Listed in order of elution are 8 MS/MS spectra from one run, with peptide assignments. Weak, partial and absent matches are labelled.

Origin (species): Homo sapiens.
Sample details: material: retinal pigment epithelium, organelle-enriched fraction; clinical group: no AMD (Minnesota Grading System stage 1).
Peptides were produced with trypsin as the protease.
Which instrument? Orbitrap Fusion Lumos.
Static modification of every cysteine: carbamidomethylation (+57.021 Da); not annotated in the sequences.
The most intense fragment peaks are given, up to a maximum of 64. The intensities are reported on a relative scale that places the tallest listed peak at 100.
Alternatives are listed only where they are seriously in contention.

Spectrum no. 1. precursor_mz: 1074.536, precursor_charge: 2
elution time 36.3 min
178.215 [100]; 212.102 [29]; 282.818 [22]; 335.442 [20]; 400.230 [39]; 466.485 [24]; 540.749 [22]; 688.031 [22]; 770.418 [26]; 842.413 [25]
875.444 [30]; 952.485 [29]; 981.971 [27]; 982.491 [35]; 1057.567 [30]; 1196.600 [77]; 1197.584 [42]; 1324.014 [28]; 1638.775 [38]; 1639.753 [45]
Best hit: GKPNIGQEQPVDDAAEVPQR
Confidence in the match: 90%
Order taken from the database: G1-K2, P3-I5, G6-Q9, P10-D13, A14-V17, P18-R20
Ion assignments:
400.230  y3 +PQR
770.418  y7
1196.600  y11
1638.775  y15
981.971  y18^2 +PNI
952.485  b9

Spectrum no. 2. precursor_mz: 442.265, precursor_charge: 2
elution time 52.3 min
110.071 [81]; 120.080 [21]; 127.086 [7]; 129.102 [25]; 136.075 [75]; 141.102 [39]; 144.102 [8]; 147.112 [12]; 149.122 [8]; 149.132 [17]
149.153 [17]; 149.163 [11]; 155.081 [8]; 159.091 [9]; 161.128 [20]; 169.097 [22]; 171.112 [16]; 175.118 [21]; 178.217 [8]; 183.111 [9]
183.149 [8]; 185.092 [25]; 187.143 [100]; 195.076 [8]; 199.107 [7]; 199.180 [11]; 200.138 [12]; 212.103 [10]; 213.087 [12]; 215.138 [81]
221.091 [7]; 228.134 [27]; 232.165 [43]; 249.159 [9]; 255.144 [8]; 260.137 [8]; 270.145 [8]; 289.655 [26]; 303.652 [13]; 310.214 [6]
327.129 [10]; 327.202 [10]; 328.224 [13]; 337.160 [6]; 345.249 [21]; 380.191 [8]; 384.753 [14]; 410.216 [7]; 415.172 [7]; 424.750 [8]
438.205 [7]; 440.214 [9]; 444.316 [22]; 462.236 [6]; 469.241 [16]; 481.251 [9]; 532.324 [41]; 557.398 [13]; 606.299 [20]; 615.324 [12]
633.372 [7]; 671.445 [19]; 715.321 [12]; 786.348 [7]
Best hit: (pyro)-QSQLLALK
Confidence in the match: 85%
Order taken from the database: Q1-Q3, L5-L7
Ion assignments:
147.112  y1 +K
444.316  y4 +LAL
557.398  y5 +L
327.129  b3 +(pyro)-QSQ
440.214  b4 +L
129.102  y1-18

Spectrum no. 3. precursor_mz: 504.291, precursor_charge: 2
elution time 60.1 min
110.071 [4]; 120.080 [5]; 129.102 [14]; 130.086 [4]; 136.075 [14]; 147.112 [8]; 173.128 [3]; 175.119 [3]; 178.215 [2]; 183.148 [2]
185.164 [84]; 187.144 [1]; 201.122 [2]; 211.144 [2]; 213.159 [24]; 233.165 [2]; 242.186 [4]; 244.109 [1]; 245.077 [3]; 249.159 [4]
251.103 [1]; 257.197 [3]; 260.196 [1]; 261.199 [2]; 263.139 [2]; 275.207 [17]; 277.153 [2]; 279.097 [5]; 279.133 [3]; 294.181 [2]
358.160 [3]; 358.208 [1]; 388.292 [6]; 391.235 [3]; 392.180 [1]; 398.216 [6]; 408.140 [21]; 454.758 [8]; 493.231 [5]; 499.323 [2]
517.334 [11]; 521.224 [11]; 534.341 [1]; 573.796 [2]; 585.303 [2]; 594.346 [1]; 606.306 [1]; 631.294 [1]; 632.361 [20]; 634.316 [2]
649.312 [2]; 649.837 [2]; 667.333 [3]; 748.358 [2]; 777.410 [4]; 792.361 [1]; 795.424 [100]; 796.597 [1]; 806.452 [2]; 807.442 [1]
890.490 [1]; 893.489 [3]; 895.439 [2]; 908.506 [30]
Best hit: YLVDEIKK
Confidence in the match: 99%
Order taken from the database: Y1-L2
Ion assignments:
147.112  y1 +K
275.207  y2 +K
388.292  y3 +I
517.334  y4 +E
632.361  y5 +D
277.153  b2 +YL
129.102  y1-18
130.086  y1-17
257.197  y2-18
499.323  y4-18
358.208  b3-18
249.159  a2
136.075  immonium Y

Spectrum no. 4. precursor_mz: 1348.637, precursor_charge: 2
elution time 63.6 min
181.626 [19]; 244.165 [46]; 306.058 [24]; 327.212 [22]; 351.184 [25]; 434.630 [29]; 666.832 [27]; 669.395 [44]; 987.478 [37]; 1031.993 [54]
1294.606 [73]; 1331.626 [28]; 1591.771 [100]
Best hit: TASISSSPSEGTPTVGSYGCTPQSLPK
Confidence in the match: 60%
Ion assignments:
244.165  y2 +PK
669.395  y6
987.478  y9 +GCT
1294.606  y12 +GSY
1591.771  y15 +PTV
1031.993  y20^2

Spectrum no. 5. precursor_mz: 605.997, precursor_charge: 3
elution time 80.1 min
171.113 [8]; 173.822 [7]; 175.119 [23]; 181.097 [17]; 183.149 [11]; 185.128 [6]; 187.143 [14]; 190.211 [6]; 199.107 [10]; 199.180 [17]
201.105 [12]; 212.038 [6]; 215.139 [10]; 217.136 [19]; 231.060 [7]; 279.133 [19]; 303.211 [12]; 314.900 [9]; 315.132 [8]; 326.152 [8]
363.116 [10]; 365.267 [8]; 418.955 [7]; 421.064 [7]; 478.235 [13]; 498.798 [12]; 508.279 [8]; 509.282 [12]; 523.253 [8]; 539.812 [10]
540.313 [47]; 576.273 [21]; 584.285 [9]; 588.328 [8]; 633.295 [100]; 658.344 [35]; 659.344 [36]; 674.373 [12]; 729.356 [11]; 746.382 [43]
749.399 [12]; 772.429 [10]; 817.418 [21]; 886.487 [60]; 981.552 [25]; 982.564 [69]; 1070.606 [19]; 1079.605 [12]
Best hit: KIEITSVDLALGNETGR
Confidence in the match: 90%
Order taken from the database: K1-D8, N13-G16
Ion assignments:
175.119  y1 +R
576.273  y5
633.295  y6 +G
746.382  y7 +L
817.418  y8 +A
886.487  b8
1070.606  b10 +LA
729.356  y7-17
981.552  b9-18
171.113  internal-LG
185.128  internal-LA
187.143  internal-IT-28
215.139  internal-IT

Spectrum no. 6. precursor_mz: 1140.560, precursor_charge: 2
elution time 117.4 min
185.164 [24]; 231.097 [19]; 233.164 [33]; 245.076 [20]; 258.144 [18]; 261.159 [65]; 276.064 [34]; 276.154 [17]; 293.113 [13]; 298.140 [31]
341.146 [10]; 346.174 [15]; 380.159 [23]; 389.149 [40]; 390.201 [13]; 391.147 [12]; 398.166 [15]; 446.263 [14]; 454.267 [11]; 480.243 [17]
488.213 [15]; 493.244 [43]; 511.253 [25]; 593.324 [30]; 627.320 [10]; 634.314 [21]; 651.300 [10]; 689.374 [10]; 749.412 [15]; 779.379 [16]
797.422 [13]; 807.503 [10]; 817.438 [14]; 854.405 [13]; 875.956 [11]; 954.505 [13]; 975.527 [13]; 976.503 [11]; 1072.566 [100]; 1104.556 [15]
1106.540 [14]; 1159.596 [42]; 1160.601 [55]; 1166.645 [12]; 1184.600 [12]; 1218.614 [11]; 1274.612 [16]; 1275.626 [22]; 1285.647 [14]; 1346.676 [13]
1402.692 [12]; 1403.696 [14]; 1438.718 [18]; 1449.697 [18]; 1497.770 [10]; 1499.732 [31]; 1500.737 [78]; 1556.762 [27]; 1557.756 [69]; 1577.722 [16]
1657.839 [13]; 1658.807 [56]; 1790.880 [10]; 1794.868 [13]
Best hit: DCLVLNQGYLSEAGASLVDQK
Confidence in the match: 90%
Order taken from the database: D1-C2, L5-L10, S11-A13, G14-A15, S16-V18, D19-K21
Ion assignments:
390.201  y3 +DQK
689.374  y6 +SLV
817.438  y8 +GA
1104.556  y11 +SEA
276.064  b2 +DC
389.149  b3 +L
488.213  b4 +V
258.144  y2-17
Probable co-eluting peptide: IFYSITGPGADSPPEGVFAVEK (2+), giving b2 261.159, y2 276.154, y4 446.263, b4 511.253, y10 1072.566, y11 1159.596, y14 1402.692, y15 1499.732, y16 1556.762

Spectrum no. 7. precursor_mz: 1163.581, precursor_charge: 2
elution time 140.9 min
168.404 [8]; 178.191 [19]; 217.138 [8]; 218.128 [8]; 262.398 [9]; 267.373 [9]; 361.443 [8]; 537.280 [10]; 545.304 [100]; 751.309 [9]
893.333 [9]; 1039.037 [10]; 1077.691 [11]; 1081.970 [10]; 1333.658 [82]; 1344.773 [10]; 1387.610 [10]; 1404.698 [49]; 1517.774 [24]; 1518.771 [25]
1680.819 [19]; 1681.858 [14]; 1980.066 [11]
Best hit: MLTATQYIAPLMANFDPSVSR
Confidence in the match: 90%
Order taken from the database: M1-Y7, P10-D16, P17-R21
Ion assignments:
545.304  y5
1333.658  y12
1404.698  y13 +A
1517.774  y14 +I
217.138  a2
1518.771  y14 M+1

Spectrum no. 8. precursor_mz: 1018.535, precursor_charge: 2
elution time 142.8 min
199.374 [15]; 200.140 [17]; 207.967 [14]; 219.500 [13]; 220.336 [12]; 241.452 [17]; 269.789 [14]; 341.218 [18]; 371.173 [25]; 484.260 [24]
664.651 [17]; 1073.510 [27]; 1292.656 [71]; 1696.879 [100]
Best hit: CPLIFLPPVSGTADVFFR
Confidence in the match: 60%
Ion assignments:
1292.656  y12
371.173  b3 +CPL
484.260  b4 +I
1696.879  b16-18